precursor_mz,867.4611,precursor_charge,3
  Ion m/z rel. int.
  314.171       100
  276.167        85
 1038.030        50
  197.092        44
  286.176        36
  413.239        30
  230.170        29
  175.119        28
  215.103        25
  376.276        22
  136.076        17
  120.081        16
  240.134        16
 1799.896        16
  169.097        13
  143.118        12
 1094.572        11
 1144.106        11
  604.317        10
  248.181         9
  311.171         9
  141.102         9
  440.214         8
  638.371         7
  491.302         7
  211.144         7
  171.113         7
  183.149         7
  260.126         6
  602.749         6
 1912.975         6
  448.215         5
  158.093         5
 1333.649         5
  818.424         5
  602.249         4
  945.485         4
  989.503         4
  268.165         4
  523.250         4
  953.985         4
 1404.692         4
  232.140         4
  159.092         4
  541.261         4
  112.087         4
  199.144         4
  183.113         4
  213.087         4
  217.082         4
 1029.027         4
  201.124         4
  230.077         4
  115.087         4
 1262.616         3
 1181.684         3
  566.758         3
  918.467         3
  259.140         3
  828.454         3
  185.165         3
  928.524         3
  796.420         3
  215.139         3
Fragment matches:
ion	m/z
y1	175.12
y2	276.17
y4	448.22
y5	604.32
y15^2	818.42
y17^2	918.47
y18^2	953.99
y19^2	989.50
y20^2	1038.03
y21^2	1094.57
y22^2	1144.11
b2	215.10
b3	314.17
b4	413.24
y1-NH3	158.09
y2-NH3	259.14
y11-NH3	1262.62
y12-NH3	1333.65
y13-NH3	1404.69
y20-H2O^2	1029.03
b2-H2O	197.09
a3	286.18
int(PA-CO)	141.10
int(AV-CO)	143.12
int(PA)	169.10
int(AV)	171.11
int(LP-CO)	183.15
int(VV)	199.14
int(LP)	211.14
int(TL)	215.14
int(DT)	217.08
int(PAA)	240.13
int(PAAA)	311.17
int(PAAAE)	440.21
int(PAAAET)	541.26
imm. R-NH3	112.09
imm. F	120.08
Proposed sequence: [+42.0106]-TAVVLPAAAETLAALQATFDRGDTR (near certain)
Mods: acetylation on the N-terminus; Monoisotopic mass: 2599.3606 Da; Mass error: +0.3 ppm; Explained intensity: 76%; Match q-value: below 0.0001; Measured neutral mass: 2599.361 Da; Order not fixed by the main ion series: T1-A2, A9-E10, T11-D20, G22-D23

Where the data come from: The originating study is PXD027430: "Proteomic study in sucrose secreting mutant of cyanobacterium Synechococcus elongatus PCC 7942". Species: Synechococcus elongatus PCC 7942 = FACHB-805. Proteomic analysis of a Synechococcus elongatus PCC 7942 strain engineered for inducible sucrose secretion, to see how sucrose export changes the proteome. Samples were TMT-labelled and pooled, so the single run holds several conditions mixed together. Conditions of this sample: strain: PCC 7942. The protease here was trypsin. MS used: Q Exactive HF.